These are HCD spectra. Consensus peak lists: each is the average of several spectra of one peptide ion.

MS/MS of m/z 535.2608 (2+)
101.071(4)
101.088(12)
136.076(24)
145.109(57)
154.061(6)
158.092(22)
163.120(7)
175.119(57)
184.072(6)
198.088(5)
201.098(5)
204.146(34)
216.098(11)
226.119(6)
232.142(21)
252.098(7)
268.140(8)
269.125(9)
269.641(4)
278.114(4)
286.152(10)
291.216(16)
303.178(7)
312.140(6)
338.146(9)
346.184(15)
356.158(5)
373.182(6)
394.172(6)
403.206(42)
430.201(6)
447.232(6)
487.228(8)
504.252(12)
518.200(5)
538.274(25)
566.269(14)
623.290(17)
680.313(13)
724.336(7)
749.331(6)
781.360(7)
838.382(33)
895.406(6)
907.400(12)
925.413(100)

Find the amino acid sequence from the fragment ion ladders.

The precursor ion at m/z 535.2608 carries charge 2+, so its neutral mass is 1068.507 Da.

y ladder as read from the C-terminus, with water plus a proton (19.018) as the base:
y1 175.119: +156.101 = R
y2 303.178: +128.059 = Q
y4 447.232: +144.054 = a gap, perhaps G + S
y5 504.252: +57.020 = G
y7 724.336: +220.084 = a gap, perhaps G + Y
y8 781.360: +57.024 = G
y9 838.382: +57.022 = G
Remainder from the last y ion to MH+: 231.13 = S with the terminal +144.10

Stepping through the b ions from the N-terminus, beginning from a proton (1.007):
b1 232.142: +231.135 = S with the terminal +144.10
b? 346.184: +114.042 = a gap consistent with N, or G + G
b? 403.206: +57.022 = G
b? 566.269: +163.063 = Y
b? 623.290: +57.021 = G
b? 680.313: +57.023 = G
b? 895.406: +215.093 = a gap, perhaps N + T, or Q + S
How far from the last b ion to MH+ minus water? 156.10 = R

b 680.313 plus y 303.178 differs from the neutral mass plus two protons by 87.03 = S

Sequence matched: [iTRAQ4plex]-SGGGYGGSQR (theoretical mass 1068.507 Da).

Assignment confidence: 0.99
Annotated peaks:
- y1, 175.119
- y2, 303.178
- y4, 447.232
- y5, 504.252
- y7, 724.336
- y8, 781.360
- y9, 838.382
- b1, 232.142
- b3, 346.184
- b4, 403.206
- b5, 566.269
- b6, 623.290
- b7, 680.313
- b9, 895.406
- y1-NH3, 158.092
- y2-NH3, 286.152
- y3-NH3, 373.182
- y4-NH3, 430.201
- y5-NH3, 487.228
- b8-H2O, 749.331
- a1, 204.146
- a5, 538.274
- internal-SQ-H2O, 198.088
- internal-SQ, 216.098
- internal-GGY, 278.114
- immonium Q, 101.071
- immonium Y, 136.076
- tag ion, 145.109